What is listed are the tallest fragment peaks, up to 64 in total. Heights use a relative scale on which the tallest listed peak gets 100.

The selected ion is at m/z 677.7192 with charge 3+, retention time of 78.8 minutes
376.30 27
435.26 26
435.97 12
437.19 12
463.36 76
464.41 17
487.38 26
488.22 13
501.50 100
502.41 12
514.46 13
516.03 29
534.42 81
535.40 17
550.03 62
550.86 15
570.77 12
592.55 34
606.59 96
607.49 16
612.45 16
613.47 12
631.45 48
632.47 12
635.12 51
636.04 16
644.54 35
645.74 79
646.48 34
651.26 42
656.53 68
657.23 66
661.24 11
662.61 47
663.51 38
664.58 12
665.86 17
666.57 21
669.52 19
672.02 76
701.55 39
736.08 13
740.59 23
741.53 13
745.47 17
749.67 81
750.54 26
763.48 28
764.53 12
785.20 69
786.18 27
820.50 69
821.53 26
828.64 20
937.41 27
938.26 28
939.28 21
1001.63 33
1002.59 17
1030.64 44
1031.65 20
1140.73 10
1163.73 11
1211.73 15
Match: (+229.16)-RLVNC(+57.02)EPIGTQASK(+229.16)
Assignment confidence: firm
PTMs: a TMT 6/10/11-plex tag on the N-terminus, carbamidomethylation on C5 and a TMT 6/10/11-plex tag on K14 | Calculated monoisotopic mass: 2030.1348 Da | Explained intensity: 55% | Source protein: Dystonin (DST, Q03001) | Location: 5523-5536 | Species: Homo sapiens | Order not shown by the fragments: R1-E6
Ion assignments: 376.30 -> y1, 463.36 -> y2, 464.41 -> y2 M+1, 501.50 -> b6^2, 516.03 -> y8^2, 534.42 -> y3, 535.40 -> y3 M+1, 550.03 -> b7^2, 606.59 -> b8^2, 635.12 -> b9^2, 662.61 -> y4, 672.02 -> precursor-H2O^3, 740.59 -> b11-H2O^2, 745.47 -> y5-H2O, 749.67 -> b11^2, 763.48 -> y5, 764.53 -> y5 M+1, 785.20 -> b12^2, 820.50 -> y6, 821.53 -> y6 M+1, 828.64 -> b13^2, 1001.63 -> b6, 1002.59 -> b6 M+1, 1030.64 -> y8, 1031.65 -> y8 M+1, 1211.73 -> b8

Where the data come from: The sample under study is from Homo sapiens. The protein sample was treated with trypsin for digestion. Fragmentation: CID; instrument: Orbitrap Fusion. Expect fragment mass errors of up to 0.5 m/z.